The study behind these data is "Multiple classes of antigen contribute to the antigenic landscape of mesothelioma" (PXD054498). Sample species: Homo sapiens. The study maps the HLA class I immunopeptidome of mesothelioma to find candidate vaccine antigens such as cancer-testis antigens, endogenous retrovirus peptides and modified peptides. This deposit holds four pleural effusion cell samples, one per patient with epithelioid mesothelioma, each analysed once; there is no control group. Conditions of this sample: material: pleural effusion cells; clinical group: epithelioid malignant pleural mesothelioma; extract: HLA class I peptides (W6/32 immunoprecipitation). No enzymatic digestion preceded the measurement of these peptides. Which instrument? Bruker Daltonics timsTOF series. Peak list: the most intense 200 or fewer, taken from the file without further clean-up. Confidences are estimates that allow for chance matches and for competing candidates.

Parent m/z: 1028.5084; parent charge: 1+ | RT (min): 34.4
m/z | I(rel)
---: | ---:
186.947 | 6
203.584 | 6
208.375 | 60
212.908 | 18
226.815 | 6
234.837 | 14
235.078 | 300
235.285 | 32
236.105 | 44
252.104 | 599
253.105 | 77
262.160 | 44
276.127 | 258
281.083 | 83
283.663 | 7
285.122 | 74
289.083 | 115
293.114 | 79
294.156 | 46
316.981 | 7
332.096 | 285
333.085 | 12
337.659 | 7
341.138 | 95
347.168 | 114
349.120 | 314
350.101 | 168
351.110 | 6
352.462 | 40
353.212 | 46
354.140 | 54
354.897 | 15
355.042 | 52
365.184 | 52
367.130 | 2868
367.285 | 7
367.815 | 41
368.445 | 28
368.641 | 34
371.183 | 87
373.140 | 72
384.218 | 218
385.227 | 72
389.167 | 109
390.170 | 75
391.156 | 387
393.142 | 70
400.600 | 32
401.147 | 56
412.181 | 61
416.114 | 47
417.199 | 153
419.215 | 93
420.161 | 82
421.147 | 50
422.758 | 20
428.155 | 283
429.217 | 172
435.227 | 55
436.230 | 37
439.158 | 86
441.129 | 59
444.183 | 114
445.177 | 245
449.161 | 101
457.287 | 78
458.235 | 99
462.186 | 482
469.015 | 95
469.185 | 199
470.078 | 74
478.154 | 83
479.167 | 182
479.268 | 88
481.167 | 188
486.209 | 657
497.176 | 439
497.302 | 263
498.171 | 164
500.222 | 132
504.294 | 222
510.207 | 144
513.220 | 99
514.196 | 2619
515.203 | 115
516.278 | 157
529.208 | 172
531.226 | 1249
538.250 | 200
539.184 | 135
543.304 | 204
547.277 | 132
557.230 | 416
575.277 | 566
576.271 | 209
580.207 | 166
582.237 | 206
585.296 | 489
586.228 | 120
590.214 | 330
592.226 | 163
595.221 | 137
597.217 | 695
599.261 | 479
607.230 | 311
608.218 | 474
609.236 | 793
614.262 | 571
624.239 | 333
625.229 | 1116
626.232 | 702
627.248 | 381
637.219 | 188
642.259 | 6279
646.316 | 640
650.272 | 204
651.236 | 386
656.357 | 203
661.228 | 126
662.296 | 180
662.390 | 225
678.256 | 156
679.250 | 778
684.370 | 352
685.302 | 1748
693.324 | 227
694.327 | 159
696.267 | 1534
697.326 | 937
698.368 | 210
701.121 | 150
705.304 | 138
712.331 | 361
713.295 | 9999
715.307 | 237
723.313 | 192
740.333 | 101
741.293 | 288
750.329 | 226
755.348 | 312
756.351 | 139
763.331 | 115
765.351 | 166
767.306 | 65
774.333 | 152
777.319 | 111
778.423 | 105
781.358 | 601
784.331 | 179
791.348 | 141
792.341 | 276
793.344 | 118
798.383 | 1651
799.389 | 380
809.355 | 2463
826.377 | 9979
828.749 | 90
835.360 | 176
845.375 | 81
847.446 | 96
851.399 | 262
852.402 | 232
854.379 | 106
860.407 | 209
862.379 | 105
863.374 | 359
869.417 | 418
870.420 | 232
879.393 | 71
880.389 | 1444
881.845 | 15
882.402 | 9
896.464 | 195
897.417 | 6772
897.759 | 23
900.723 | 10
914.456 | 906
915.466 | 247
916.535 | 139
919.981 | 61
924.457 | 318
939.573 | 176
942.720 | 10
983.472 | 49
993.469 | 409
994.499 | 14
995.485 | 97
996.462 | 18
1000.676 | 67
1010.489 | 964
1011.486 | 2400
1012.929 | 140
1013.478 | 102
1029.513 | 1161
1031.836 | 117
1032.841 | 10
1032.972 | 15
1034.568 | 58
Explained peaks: 662.390: y6 | 914.456: y8 | 252.104: b2 | 367.130: b3 | 514.196: b4 | 642.259: b5 | 713.295: b6 | 826.377: b7 | 897.417: b8 | 896.464: y8-H2O | 497.176: b4-NH3 | 624.239: b5-H2O | 625.229: b5-NH3 | 696.267: b6-NH3 | 809.355: b7-NH3 | 879.393: b8-H2O | 880.389: b8-NH3 | 486.209: a4 | 614.262: a5 | 685.302: a6 | 798.383: a7 | 869.417: a8 | 1010.489: precursor-H2O | 1011.486: precursor-NH3 | 276.127: internal FQ | 347.168: internal FQA | 384.218: internal QALA | 391.156: internal DFQ | 253.105: b2 13C | 385.227: internal QALA 13C | 498.171: b4-NH3 13C | 515.203: b4 13C | 626.232: b5-NH3 13C | 799.389: a7 13C | 870.420: a8 13C | 915.466: y8 13C
Sequences that fit:
#1 NHDFQALAL (high, 99%)
Modifications: none
Theoretical neutral mass: 1027.5087 Da
Precursor error: -7.4 ppm
Share of listed intensity explained: 67%
Cleavages seen: 8 of 8
Observed mass: 1027.501 Da